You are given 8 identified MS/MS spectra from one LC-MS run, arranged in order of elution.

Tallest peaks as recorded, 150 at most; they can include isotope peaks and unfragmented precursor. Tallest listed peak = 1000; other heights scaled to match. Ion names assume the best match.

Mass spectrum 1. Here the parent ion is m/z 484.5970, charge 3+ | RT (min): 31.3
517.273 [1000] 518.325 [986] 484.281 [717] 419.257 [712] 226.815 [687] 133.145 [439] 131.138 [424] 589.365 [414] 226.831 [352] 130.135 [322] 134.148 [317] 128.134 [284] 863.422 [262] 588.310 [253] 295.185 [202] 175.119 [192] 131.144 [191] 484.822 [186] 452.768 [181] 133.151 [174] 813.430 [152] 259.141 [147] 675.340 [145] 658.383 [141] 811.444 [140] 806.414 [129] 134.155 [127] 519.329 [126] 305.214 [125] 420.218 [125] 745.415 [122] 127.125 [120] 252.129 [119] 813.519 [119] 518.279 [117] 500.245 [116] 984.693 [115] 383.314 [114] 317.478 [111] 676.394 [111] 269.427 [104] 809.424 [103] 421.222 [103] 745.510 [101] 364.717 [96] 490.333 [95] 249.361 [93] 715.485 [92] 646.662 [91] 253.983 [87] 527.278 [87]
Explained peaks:
* 517.273 = y5
* 518.325 = b2
* 419.257 = b1
* 133.145 = reporter ion
* 131.138 = reporter ion
* 589.365 = b3
* 130.135 = reporter ion
* 134.148 = reporter ion
* 128.134 = reporter ion
* 863.422 = y9
* 588.310 = y6
* 175.119 = y1
* 131.144 = reporter ion
* 133.151 = reporter ion
* 259.141 = y5++
* 675.340 = y7
* 658.383 = b4-H2O
* 134.155 = reporter ion
* 519.329 = b2 isotope
* 305.214 = whole tag
* 420.218 = y4
* 127.125 = reporter ion
* 518.279 = y5 isotope
* 500.245 = y5-NH3
* 676.394 = b4
* 490.333 = a2
Call: (tmtpro)-NVASTSAPSASR
ID confidence: 0.99
Also possible: none found

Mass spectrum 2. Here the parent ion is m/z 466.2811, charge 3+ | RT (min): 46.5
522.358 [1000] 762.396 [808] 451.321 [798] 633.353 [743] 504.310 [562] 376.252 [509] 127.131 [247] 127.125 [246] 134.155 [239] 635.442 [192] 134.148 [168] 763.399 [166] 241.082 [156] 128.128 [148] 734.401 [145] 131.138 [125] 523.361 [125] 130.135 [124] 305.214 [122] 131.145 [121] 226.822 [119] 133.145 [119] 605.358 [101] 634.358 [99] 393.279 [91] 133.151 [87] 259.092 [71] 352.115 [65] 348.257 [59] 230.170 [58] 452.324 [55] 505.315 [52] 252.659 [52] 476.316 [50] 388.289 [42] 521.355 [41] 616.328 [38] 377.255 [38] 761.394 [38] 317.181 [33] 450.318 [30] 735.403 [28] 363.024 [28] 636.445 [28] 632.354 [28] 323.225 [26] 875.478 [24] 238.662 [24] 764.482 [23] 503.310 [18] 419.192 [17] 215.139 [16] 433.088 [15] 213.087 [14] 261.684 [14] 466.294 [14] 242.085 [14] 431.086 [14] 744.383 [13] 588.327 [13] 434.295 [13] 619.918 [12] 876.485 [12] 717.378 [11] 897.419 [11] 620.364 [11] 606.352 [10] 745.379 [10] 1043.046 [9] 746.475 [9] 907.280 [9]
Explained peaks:
* 522.358 = y2
* 762.396 = b4
* 451.321 = y1
* 633.353 = b3
* 504.310 = b2
* 376.252 = b1
* 127.131 = reporter ion
* 127.125 = reporter ion
* 134.155 = reporter ion
* 635.442 = y3
* 134.148 = reporter ion
* 763.399 = b4 isotope
* 241.082 = int(EE-H2O)
* 128.128 = reporter ion
* 734.401 = a4
* 131.138 = reporter ion
* 523.361 = y2 isotope
* 130.135 = reporter ion
* 305.214 = whole tag
* 131.145 = reporter ion
* 133.145 = reporter ion
* 605.358 = a3
* 634.358 = b3 isotope
* 133.151 = reporter ion
* 259.092 = int(EE)
* 348.257 = a1
* 452.324 = y1 isotope
* 505.315 = b2 isotope
* 476.316 = a2
* 616.328 = b3-NH3
* 377.255 = b1 isotope
* 735.403 = a4 isotope
* 636.445 = y3 isotope
* 875.478 = b5
* 764.482 = y4
* 261.684 = y2++
* 242.085 = int(EE-H2O) isotope
* 744.383 = b4-H2O
* 434.295 = y1-NH3
* 876.485 = b5 isotope
* 746.475 = y4-H2O
Call: (tmtpro)-AQEELAK(tmtpro)
ID confidence: 0.98
Also possible: none found

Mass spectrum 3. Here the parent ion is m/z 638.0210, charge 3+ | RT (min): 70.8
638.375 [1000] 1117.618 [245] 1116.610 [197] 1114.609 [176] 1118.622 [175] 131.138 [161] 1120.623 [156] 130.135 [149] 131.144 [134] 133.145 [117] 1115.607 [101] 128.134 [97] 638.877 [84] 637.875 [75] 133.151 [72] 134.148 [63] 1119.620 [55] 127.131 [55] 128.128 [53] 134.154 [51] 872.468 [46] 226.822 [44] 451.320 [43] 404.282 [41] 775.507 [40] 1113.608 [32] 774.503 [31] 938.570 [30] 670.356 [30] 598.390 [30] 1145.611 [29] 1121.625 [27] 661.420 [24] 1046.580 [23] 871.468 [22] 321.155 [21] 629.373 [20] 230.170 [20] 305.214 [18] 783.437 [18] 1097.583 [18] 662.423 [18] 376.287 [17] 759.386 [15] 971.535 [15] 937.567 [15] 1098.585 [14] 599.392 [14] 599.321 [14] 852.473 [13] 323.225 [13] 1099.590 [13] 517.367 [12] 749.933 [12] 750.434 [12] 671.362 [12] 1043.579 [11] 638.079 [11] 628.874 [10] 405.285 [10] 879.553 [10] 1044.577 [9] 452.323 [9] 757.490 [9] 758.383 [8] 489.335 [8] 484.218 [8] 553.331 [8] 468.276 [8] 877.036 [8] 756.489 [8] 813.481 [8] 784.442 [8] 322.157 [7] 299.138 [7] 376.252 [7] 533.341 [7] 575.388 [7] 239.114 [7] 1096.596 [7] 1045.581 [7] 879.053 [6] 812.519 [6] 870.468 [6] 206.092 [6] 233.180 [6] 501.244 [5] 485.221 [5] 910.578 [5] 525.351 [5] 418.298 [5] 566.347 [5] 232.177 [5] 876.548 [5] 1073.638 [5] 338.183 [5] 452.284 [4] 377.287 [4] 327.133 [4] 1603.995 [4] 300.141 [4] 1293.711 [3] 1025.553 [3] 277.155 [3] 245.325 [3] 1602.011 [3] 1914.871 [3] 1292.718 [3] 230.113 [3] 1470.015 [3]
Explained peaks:
* 131.138 = reporter ion
* 130.135 = reporter ion
* 131.144 = reporter ion
* 133.145 = reporter ion
* 128.134 = reporter ion
* 133.151 = reporter ion
* 134.148 = reporter ion
* 127.131 = reporter ion
* 128.128 = reporter ion
* 134.154 = reporter ion
* 451.320 = y1
* 670.356 = b3
* 598.390 = y2
* 305.214 = whole tag
* 783.437 = b4
* 971.535 = b6
* 599.392 = y2 isotope
* 599.321 = b2
* 852.473 = b5-H2O
* 671.362 = b3 isotope
* 452.323 = y1 isotope
* 468.276 = b1
* 813.481 = y5
* 784.442 = b4 isotope
* 870.468 = b5
* 1025.553 = y7-NH3
Call: (tmtpro)-YMALSTQGSAFK(tmtpro)
ID confidence: 0.90
Also possible: none found

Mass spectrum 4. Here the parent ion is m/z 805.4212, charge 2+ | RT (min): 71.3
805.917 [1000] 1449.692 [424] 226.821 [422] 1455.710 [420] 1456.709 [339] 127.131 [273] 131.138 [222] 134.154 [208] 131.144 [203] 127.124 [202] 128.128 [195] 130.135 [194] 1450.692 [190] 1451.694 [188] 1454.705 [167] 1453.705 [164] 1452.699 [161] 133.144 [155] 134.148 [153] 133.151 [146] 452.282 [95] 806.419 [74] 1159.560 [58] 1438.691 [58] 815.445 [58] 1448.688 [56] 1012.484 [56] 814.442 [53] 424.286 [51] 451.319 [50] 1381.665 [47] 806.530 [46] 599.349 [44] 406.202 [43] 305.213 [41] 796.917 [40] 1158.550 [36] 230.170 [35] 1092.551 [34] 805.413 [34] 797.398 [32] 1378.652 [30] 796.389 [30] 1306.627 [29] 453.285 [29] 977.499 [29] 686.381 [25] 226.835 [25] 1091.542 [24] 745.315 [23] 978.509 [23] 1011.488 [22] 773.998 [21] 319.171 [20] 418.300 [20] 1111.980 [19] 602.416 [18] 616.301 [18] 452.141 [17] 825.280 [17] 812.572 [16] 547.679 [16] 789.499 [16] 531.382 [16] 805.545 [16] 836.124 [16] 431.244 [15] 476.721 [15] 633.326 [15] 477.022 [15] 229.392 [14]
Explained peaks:
* 127.131 = reporter ion
* 131.138 = reporter ion
* 134.154 = reporter ion
* 131.144 = reporter ion
* 127.124 = reporter ion
* 128.128 = reporter ion
* 130.135 = reporter ion
* 133.144 = reporter ion
* 134.148 = reporter ion
* 133.151 = reporter ion
* 452.282 = b1
* 814.442 = b4
* 424.286 = a1
* 599.349 = b2
* 406.202 = y4
* 305.213 = whole tag
* 1158.550 = y10
* 805.413 = p++
* 796.389 = y7
* 453.285 = b1 isotope
* 977.499 = b5
* 686.381 = b3
* 1091.542 = b6
* 978.509 = b5 isotope
* 1011.488 = y9
* 319.171 = y3
* 616.301 = y6-NH3
* 633.326 = y6
Call: (tmtpro)-FFSQYNLSSGR
ID confidence: 0.99
Also possible: none found

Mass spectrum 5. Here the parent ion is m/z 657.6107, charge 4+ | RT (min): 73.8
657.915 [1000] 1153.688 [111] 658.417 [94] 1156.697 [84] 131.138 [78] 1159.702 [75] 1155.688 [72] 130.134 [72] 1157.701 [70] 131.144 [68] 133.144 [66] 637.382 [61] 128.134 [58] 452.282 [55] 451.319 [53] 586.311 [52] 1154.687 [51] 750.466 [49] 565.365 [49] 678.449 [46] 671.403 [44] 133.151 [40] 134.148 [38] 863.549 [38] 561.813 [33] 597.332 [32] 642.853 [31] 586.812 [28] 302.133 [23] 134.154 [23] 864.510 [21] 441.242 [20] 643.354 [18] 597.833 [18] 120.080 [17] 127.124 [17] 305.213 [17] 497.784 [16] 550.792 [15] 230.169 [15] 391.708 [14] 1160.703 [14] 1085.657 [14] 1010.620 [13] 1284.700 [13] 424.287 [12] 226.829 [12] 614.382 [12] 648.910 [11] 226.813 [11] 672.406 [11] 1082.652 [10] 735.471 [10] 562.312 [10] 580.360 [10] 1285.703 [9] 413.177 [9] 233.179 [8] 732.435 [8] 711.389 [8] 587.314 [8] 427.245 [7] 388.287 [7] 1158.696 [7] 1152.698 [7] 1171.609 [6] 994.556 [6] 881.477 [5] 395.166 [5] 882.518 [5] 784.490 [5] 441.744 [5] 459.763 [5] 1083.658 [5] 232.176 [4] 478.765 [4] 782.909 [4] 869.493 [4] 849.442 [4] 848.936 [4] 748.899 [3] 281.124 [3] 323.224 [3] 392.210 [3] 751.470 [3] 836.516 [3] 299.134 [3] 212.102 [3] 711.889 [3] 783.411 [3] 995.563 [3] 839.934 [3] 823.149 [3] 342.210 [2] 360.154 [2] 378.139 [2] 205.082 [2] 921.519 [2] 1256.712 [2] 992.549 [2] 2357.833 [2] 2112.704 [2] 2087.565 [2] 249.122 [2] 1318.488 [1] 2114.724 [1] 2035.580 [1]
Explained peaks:
* 131.138 = reporter ion
* 130.134 = reporter ion
* 131.144 = reporter ion
* 133.144 = reporter ion
* 128.134 = reporter ion
* 451.319 = y1
* 586.311 = b8++
* 671.403 = y3
* 133.151 = reporter ion
* 134.148 = reporter ion
* 642.853 = b9++
* 586.812 = b8++ isotope
* 134.154 = reporter ion
* 643.354 = b9++ isotope
* 120.080 = imm. F
* 127.124 = reporter ion
* 305.213 = whole tag
* 550.792 = b7++
* 1284.700 = b9
* 614.382 = y2
* 672.406 = y3 isotope
* 1285.703 = b9 isotope
* 413.177 = int(PGGSN)
* 732.435 = b3
* 587.314 = b8++ 2nd isotope
* 1171.609 = b8
* 784.490 = y4
* 478.765 = b5++
* 782.909 = b13-H2O++
* 869.493 = b4
* 849.442 = b14++ isotope
* 848.936 = b14++
* 299.134 = int(PGGS)
* 212.102 = int(PGG)
* 783.411 = b13-H2O++ isotope
* 839.934 = b14-H2O++
Call: (tmtpro)-QIWHSSGAIPGGSNFIGYK(tmtpro)
ID confidence: 0.99
Also possible: none found

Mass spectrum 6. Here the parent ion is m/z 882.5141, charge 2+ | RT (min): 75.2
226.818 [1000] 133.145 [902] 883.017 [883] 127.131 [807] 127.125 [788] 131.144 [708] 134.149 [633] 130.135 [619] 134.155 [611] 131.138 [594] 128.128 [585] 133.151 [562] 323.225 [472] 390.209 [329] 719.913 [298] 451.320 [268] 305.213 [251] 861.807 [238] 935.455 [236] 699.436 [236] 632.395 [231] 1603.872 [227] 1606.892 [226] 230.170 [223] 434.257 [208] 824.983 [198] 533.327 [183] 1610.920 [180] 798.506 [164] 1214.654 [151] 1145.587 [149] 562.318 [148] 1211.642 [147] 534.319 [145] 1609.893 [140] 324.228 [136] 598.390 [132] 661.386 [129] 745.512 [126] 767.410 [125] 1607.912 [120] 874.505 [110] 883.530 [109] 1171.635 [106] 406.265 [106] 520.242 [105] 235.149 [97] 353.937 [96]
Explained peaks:
* 133.145 = reporter ion
* 127.131 = reporter ion
* 127.125 = reporter ion
* 131.144 = reporter ion
* 134.149 = reporter ion
* 130.135 = reporter ion
* 134.155 = reporter ion
* 131.138 = reporter ion
* 128.128 = reporter ion
* 133.151 = reporter ion
* 451.320 = y1
* 305.213 = whole tag
* 699.436 = y3
* 798.506 = y4
* 534.319 = b2
* 598.390 = y2
* 406.265 = b1
Call: (tmtpro)-TQMTSIVTFK(tmtpro)
ID confidence: 0.90
Also possible: none found

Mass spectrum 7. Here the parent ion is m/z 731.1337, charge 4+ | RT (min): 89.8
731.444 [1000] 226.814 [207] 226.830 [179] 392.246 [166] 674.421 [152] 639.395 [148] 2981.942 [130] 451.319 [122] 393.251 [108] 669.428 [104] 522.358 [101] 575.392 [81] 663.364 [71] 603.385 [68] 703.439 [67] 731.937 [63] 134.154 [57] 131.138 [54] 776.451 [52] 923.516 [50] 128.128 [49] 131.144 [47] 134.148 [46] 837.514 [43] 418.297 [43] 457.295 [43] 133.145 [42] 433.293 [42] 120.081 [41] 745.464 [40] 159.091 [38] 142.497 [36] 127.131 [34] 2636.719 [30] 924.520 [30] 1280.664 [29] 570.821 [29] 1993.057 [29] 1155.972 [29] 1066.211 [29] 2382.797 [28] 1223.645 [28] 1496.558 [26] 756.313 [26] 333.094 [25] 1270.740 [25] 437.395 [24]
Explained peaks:
* 451.319 = y1
* 669.428 = y3
* 522.358 = y2
* 663.364 = b4
* 134.154 = reporter ion
* 131.138 = reporter ion
* 776.451 = b5
* 923.516 = b6
* 128.128 = reporter ion
* 131.144 = reporter ion
* 134.148 = reporter ion
* 837.514 = y5
* 133.145 = reporter ion
* 120.081 = imm. F
* 159.091 = imm. W
* 127.131 = reporter ion
* 924.520 = b6 isotope
* 1280.664 = b9
* 1223.645 = b8
Call: (tmtpro)-EAGTIFWNGPM(ox)GIFENPAFAK(tmtpro)
ID confidence: 0.90
Also possible: none found

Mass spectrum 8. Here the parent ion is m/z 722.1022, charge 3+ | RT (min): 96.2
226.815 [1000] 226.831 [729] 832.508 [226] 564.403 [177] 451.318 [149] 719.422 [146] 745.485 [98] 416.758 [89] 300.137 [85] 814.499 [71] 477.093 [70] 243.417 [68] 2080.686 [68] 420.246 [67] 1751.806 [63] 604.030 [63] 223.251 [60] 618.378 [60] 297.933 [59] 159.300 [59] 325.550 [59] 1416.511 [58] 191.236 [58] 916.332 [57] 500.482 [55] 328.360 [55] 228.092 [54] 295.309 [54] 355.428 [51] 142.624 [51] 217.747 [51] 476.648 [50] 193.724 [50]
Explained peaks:
* 832.508 = b5
* 564.403 = y2
* 451.318 = y1
* 719.422 = b4
* 300.137 = int(PMA)
* 814.499 = b5-H2O
* 420.246 = b1
* 618.378 = b3
Call: (tmtpro)-DVVTLPMALENLLK(tmtpro)
ID confidence: 0.90
Also possible: none found

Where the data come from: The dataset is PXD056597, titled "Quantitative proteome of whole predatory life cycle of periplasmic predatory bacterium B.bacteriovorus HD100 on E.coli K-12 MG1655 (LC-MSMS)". The specimen is from Bdellovibrio bacteriovorus HD100. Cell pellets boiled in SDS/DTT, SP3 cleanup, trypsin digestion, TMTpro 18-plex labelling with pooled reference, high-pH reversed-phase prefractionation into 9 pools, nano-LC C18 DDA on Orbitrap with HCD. Recorded for this sample: strain: HD100 and K-12 MG1655; material: cell pellet; genotype: wild type; medium: Ca/HEPES buffer. Proteolysis was carried out with trypsin. Instrument for these spectra: Orbitrap Fusion Lumos.